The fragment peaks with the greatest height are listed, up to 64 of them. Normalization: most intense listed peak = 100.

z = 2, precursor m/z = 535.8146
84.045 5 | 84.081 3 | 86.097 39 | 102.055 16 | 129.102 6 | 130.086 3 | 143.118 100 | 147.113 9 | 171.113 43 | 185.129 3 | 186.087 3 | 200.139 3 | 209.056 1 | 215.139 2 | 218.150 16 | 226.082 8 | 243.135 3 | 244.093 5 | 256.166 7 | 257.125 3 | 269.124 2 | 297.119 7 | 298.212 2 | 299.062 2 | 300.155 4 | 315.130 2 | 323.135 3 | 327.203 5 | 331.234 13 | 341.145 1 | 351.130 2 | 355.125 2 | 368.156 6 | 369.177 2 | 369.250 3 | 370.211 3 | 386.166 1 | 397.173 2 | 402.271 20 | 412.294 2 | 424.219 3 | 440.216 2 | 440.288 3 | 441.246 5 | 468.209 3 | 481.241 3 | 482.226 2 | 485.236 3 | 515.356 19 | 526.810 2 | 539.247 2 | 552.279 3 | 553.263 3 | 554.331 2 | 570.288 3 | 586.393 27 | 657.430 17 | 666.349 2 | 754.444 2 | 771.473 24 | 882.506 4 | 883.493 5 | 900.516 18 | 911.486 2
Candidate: GLENAALALAK 0.99
Mods: none | Elemental formula: C47H83N13O15 | Mass error: +1.4 ppm | Intensity explained: 89% | Backbone bonds with an ion: 9 of 10 | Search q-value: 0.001 | Stretches of unproven order: G1-L2
Fragment assignments: y1 = 147.113 | y2 = 218.150 | y3 = 331.234 | y4 = 402.271 | y5 = 515.356 | y6 = 586.393 | y7 = 657.430 | y8 = 771.473 | y9 = 900.516 | b2 = 171.113 | b3 = 300.155 | b5 = 485.236 | y1-H2O = 129.102 | y1-NH3 = 130.086 | y2-H2O = 200.139 | y8-NH3 = 754.444 | y9-H2O = 882.506 | y9-NH3 = 883.493 | b4-NH3 = 397.173 | b5-NH3 = 468.209 | b6-NH3 = 539.247 | a2 = 143.118 | p-H2O^2+ = 526.810 | int AL = 185.129 | int NA = 186.087 | int LE-CO = 215.139 | int EN-H2O = 226.082 | int LE = 243.135 | int EN = 244.093 | int AAL = 256.166 | int NAA = 257.125 | int ENA-H2O = 297.119 | int LAL = 298.212 | int ENA = 315.130 | int AALA = 327.203 | int ALAL = 369.250 | int NAAL = 370.211 | int ENAA = 386.166 | Imm-E-H2O = 84.045 | Imm-K-NH3 = 84.081 | Imm-L/I = 86.097 | Imm-E = 102.055

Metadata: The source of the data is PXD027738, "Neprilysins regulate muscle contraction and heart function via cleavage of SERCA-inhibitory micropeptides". The sample originates from Drosophila melanogaster. The study asks how the Drosophila endopeptidase Neprilysin 4 (Nep4) regulates SERCA-inhibitory Sarcolamban micropeptides, and through them muscle contraction and heart function. In this dataset, anti-GFP pull-downs from third instar larvae expressing GFP-tagged Nep4 in muscle were run to find interaction partners. Label-free quantification was planned against GFP-only control genotypes. Conditions of this sample: material: third instar larvae; genotype: mef2-Gal4 > UAS-Nep4A::roGFP (muscle overexpression of GFP-tagged Nep4); treatment: bait: Nep4A::roGFP; extract: anti-GFP pull-down, on-bead tryptic digest. Cleavage enzyme: trypsin. Source instrument: Q Exactive.